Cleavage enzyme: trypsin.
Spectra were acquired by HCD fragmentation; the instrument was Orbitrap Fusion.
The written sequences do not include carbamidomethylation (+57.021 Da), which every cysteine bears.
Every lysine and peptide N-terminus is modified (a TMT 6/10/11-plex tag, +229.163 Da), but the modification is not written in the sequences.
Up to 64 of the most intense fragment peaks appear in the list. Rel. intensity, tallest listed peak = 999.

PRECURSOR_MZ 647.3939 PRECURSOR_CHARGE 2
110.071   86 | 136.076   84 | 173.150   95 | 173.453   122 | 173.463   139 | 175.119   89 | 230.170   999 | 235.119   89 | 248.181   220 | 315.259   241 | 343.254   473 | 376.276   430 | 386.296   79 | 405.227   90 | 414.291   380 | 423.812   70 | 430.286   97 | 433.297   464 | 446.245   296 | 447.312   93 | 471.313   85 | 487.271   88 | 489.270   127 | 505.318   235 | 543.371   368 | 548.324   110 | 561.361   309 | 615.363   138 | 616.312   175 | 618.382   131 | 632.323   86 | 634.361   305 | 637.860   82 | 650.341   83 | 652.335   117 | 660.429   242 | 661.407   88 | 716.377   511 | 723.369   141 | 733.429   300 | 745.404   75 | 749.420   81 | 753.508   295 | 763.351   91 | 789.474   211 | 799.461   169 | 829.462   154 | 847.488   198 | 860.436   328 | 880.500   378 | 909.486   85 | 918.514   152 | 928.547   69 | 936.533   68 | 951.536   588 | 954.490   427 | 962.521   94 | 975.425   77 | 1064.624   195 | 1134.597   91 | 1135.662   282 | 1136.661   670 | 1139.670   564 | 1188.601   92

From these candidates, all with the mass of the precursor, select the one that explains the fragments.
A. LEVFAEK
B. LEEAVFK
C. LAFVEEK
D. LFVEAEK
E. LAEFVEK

Result: C, LAFVEEK. Per candidate, the matched b and y ions number 6 for A, 4 for B, 12 for C, 6 for D and 8 for E.

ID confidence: 99%
Ions assigned:
230.17 → intact tag
315.26 → a1
343.25 → b1
376.28 → y1
386.30 → a2
414.29 → b2
505.32 → y2
561.36 → b3
634.36 → y3
660.43 → b4
733.43 → y4
789.47 → b5
880.50 → y5
918.51 → b6
951.54 → y6
Further peaks fit a co-eluting peptide: TDWLDGK/2 at m/z 646.87, with y2 433.30, b2 446.25, y3 548.32, b3 632.32, y4 661.41, b4 745.40, y5 847.49, b5 860.44, y6 962.52